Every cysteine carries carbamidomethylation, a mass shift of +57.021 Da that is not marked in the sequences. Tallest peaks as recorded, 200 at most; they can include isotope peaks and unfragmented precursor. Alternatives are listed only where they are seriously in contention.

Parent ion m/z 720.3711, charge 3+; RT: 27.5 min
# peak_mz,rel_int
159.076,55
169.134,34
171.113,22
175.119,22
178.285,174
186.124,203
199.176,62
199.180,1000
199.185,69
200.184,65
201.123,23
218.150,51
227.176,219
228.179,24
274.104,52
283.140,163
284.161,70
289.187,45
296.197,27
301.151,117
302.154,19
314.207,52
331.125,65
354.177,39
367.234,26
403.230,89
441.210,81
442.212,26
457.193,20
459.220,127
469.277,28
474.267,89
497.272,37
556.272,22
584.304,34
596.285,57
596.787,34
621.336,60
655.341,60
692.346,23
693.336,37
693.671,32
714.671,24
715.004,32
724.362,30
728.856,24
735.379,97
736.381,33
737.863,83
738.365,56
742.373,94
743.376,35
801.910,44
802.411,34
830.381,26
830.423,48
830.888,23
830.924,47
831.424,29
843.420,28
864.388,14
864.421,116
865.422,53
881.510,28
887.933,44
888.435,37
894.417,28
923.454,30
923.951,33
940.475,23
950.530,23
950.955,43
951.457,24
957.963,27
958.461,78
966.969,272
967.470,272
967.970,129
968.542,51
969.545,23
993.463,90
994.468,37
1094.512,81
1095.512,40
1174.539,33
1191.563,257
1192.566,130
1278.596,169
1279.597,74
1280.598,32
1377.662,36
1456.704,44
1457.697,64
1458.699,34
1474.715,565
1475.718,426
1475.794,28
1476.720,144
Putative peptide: LISADGKPVSPTEENFANAAK
Probability: 99%
PTMs: none
Calculated mass: 2158.0906 Da
From protein: Phosphate-binding protein PstS (pstS, P0AG82)
Residues: 234-254
Precursor neutral mass: 2158.091 Da
Stretches of unproven order: A20-K21
What each peak is:
159.08,internal SA
186.12,internal GK
199.18,a2
200.18,a2 isotope
201.12,y2-17
218.15,y2
227.18,b2
228.18,b2 isotope
274.10,internal SAD
284.16,internal PVS
289.19,y3
296.20,b3-18
301.15,internal DGK
302.15,internal DGK isotope
314.21,b3
331.13,internal SADG
367.23,b4-18
403.23,y4
457.19,internal PTEE
474.27,y5
596.29,y11^2+
596.79,y11^2+ isotope
621.34,y6
728.86,y14-18^2+
735.38,y7
736.38,y7 isotope
737.86,y14^2+
738.37,y14^2+ isotope
801.91,y15^2+
802.41,y15^2+ isotope
830.42,y16^2+
830.92,y16^2+ isotope
831.42,y16^2+ 2nd isotope
843.42,b16^2+
864.42,y8
865.42,y8 isotope
881.51,b9
887.93,y17^2+
888.44,y17^2+ isotope
923.45,y18^2+
923.95,y18^2+ isotope
950.53,b10-18
957.96,y19-18^2+
958.46,y19-17^2+
966.97,y19^2+
967.47,y19^2+ isotope
967.97,y19^2+ 2nd isotope
968.54,b10
969.55,b10 isotope
993.46,y9
994.47,y9 isotope
1094.51,y10
1095.51,y10 isotope
1174.54,y11-17
1191.56,y11
1192.57,y11 isotope
1278.60,y12
1279.60,y12 isotope
1280.60,y12 2nd isotope
1377.66,y13
1456.70,y14-18
1457.70,y14-17
1458.70,y14-17 isotope
1474.72,y14
1475.72,y14 isotope
1476.72,y14 2nd isotope

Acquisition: Species: Escherichia coli. Anti-FLAG pulldown with TEV elution; sulfo-SDA crosslinking (50-1000 µM) with UV stimulation at 365 nm; LysC/trypsin digestion; Superdex peptide SEC fractionation; nanoLC on 50 cm EASY-Spray C18; Orbitrap Fusion Lumos DDA with HCD; xiSEARCH. Experimental condition: run type: fraction series; strain: K12; material: affinity pull-down eluate from cell lysate; genotype: SPA-tagged nusG; treatment: anti-FLAG pull-down, bait NusG; extract: sulfo-SDA crosslinked tryptic peptides, peptide size exclusion fraction; fraction: SEC fraction 08. The proteins underwent trypsin digestion. For these measurements the instrument was Orbitrap Fusion Lumos.